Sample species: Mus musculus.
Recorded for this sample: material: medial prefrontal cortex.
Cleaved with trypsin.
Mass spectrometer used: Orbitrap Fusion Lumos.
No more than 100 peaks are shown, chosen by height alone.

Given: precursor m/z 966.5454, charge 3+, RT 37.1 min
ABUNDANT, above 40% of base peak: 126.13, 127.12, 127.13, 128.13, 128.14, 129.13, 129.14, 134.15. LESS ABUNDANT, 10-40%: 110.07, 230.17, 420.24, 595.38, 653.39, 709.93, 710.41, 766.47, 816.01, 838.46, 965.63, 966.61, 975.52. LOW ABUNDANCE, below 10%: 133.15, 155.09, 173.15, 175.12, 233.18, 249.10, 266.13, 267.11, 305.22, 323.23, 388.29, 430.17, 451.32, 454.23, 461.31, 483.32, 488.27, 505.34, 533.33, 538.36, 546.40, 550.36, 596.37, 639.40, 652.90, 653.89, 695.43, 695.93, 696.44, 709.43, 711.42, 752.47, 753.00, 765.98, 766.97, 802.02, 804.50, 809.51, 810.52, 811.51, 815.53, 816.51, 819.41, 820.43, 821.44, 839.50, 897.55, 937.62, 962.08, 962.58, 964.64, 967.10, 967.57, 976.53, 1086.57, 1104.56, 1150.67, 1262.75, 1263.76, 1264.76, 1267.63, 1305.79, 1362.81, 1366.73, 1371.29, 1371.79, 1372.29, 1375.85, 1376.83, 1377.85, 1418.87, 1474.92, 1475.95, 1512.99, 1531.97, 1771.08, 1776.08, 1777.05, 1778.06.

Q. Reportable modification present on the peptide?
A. Yes, it carries a TMTpro tag on the N-terminus, a TMTpro tag on K3 and a TMTpro tag on K17.

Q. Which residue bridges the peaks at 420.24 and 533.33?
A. Between the peaks lies a gap of 113.09, matching leucine or isoleucine (L/I), for which the residue mass is 113.08.

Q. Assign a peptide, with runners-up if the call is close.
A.
1. (tmtpro)-DIK(tmtpro)PENLLVYEHQDGSK(tmtpro)	0.99

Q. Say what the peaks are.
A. 126.13: reporter; 127.12: reporter; 128.14: reporter; 129.14: reporter; 129.13: reporter; 128.13: reporter; 134.15: reporter; 127.13: reporter; 766.47: b(8)++; 709.93: b(7)++; 710.41: y(4); 595.38: y(3); 420.24: b(1); 653.39: b(6)++; 816.01: b(9)++; 975.52: y(6); 838.46: y(5); 110.07: imm(H); 305.22: intact tag; 1777.05: b(10)-NH3; 821.44: y(5)-NH3; 451.32: y(1); 766.97: b(8)++ M+1; 1267.63: y(8); 483.32: b(3)++; 488.27: y(6)++; 816.51: b(9)++ M+1; 1104.56: y(7); 1778.06: b(10)-NH3 M+1; 1776.08: b(10)-H2O; 533.33: b(2); 653.89: b(6)++ M+1; 937.62: a(3); 596.37: b(5)++; 133.15: reporter; 1531.97: b(8); 897.55: b(10)++; 538.36: y(2); 1305.79: b(6); 962.08: b(11)++; 1418.87: b(7); 505.34: a(2); 266.13: internal HQ; 546.40: internal IK(tmtpro); 249.10: internal EH-H2O; 454.23: internal PENL; 430.17: internal YEH; 962.58: b(11)++ M+1; 267.11: internal EH; 711.42: y(4) M+1; 1086.57: y(7)-H2O

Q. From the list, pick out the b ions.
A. b1, b2, b3, b5, b6, b7, b8, b9, b10 and b11.

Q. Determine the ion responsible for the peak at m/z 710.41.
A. m/z: 710.41 | Ion: y(4) | Description: the last 4 residues (DGSK), charge 1+